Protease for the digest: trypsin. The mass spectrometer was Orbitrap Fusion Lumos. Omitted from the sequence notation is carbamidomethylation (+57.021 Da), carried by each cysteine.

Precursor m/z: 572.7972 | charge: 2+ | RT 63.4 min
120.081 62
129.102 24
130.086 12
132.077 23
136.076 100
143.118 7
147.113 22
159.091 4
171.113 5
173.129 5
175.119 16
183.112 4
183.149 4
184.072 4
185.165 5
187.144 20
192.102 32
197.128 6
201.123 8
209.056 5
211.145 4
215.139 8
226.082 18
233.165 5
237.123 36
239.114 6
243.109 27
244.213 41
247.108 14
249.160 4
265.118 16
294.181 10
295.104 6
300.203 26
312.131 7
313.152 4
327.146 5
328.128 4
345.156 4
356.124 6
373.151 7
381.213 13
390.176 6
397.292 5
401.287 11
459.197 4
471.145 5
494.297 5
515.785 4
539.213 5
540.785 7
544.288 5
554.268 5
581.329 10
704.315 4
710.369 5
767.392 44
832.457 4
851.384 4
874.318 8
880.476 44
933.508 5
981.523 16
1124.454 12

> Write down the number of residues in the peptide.
Its length is 10 residues.

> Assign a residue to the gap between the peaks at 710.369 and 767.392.
Difference 57.023, in line with glycine (G) (residue mass 57.021).

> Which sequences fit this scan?
YTLGESLSFK [confident]

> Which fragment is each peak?
imm. F = 120.081, y1-H2O = 129.102, y1-NH3 = 130.086, imm. Y = 136.076, LG-CO internal = 143.118, y1 = 147.113, LG internal = 171.113, SL-CO internal = 173.129, SL-H2O internal = 183.112, TL-CO internal = 187.144, TL-H2O internal = 197.128, SL internal = 201.123, TL internal = 215.139, a2 = 237.123, b2-H2O = 247.108, b2 = 265.118, y2 = 294.181, y3 = 381.213, y4 = 494.297, y5 = 581.329, y6 = 710.369, y7 = 767.392, y8 = 880.476, y9 = 981.523